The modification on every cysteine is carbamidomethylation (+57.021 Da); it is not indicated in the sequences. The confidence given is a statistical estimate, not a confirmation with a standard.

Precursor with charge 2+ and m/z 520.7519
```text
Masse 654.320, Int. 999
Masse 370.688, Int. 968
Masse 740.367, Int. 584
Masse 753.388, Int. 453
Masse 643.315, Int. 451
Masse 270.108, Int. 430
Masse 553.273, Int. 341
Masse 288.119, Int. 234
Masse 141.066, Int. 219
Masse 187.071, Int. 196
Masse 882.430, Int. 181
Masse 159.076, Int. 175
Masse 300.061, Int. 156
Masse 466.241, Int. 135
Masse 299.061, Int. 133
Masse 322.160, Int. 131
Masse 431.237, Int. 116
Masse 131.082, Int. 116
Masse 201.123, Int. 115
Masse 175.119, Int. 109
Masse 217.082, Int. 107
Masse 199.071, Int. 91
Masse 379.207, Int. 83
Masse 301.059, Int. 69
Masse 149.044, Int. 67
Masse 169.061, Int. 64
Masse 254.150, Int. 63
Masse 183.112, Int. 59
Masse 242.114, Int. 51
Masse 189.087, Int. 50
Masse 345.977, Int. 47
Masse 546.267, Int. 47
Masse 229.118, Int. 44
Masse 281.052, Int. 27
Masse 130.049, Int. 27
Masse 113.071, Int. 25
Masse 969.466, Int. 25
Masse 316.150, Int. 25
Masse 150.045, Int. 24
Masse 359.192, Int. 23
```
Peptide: ASEVTSSGFR [confident, 99%]
PTMs: none | Formula: C43H69N13O17 | Mass error: -4.0 ppm | Share of listed intensity explained: 55% | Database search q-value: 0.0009 | Protein match: von Willebrand factor A domain-containing protein 1 (VWA1, A0A8C0Q2Y6) | Neutral mass: 1039.489 Da
Identified fragments: 654.320: y6, 753.388: y7, 270.108: b3-H2O, 553.273: y5, 288.119: b3, 141.066: b2-H2O, 882.430: y8, 159.076: b2, 466.241: y4, 131.082: a2, 201.123: int VT, 175.119: y1, 217.082: int SE, 199.071: int SE-H2O, 379.207: y3, 183.112: int VT-H2O, 189.087: int TS, 229.118: int EV, 969.466: y9, 316.150: int SEV

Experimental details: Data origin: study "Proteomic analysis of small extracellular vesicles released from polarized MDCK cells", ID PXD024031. The sample under study is from Canis lupus familiaris. Recorded for this sample: strain: MDCK; material: small extracellular vesicles (100,000 g pellet) from conditioned medium; medium: culture medium without fetal bovine serum. Digest: trypsin. The instrument in this experiment was Q Exactive.